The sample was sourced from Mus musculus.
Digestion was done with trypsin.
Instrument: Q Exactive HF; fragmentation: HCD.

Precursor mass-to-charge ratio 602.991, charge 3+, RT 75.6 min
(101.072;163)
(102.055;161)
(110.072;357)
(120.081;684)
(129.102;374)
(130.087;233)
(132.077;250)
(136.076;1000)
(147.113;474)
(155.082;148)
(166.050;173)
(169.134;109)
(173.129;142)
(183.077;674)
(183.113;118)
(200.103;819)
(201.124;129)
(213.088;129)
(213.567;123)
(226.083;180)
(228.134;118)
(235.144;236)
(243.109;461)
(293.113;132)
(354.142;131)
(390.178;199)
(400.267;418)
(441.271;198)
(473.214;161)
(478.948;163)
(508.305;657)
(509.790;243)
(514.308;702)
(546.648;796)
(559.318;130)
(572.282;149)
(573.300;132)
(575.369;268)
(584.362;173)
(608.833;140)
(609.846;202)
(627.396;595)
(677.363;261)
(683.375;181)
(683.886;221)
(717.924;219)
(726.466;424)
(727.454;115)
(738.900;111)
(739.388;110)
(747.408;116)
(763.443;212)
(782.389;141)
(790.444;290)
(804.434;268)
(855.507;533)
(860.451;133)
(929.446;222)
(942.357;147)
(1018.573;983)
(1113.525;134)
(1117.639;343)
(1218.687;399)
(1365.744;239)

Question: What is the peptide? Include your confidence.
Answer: AQNQFTVYEVLNPRK, near certain, 99%

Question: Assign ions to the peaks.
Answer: 101.072 [immonium Q], 102.055 [immonium E], 120.081 [immonium F], 129.102 [y(1)-H2O], 130.087 [y(1)-NH3], 136.076 [immonium Y], 147.113 [y(1)], 173.129 [TV-CO internal], 183.077 [b(2)-NH3], 183.113 [TV-H2O internal], 200.103 [b(2)], 201.124 [TV internal], 228.134 [LN internal], 243.109 [QN internal], 293.113 [YE internal], 390.178 [NQF internal], 400.267 [y(3)], 509.790 [y(8)(2+)], 514.308 [y(4)], 559.318 [y(9)(2+)], 609.846 [y(10)(2+)], 627.396 [y(5)], 683.375 [y(11)(2+)], 726.466 [y(6)], 738.900 [y(12)-NH3(2+)], 747.408 [y(12)(2+)], 804.434 [y(13)(2+)], 855.507 [y(7)], 1018.573 [y(8)], 1117.639 [y(9)], 1218.687 [y(10)], 1365.744 [y(11)]